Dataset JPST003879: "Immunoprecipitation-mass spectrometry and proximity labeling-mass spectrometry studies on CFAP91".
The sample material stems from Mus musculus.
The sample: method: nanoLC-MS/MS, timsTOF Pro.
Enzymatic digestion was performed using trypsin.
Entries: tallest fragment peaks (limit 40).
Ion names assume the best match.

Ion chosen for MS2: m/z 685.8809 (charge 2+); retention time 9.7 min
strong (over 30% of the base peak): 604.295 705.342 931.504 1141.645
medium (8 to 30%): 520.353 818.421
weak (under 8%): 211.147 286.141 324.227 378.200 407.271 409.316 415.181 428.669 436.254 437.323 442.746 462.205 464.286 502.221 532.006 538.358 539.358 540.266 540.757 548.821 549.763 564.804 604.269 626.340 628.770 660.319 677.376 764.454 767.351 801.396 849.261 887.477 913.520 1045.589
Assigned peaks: y5 = 604.30, y6 +T = 705.34, y7 +L = 818.42, y8 +L = 931.50, y10 +PL = 1141.65, y7-NH3 = 801.40, y11-H2O^2 = 626.34, precursor-NH3^2 = 677.38, internal PLL = 324.23, internal PLLLT = 538.36
Candidates, best first:
- TQPLLLTPE(cam)SSK (20%)
- TQPLLLTPESSK(cam) (10%)
- other (70%)
Localization is not certain.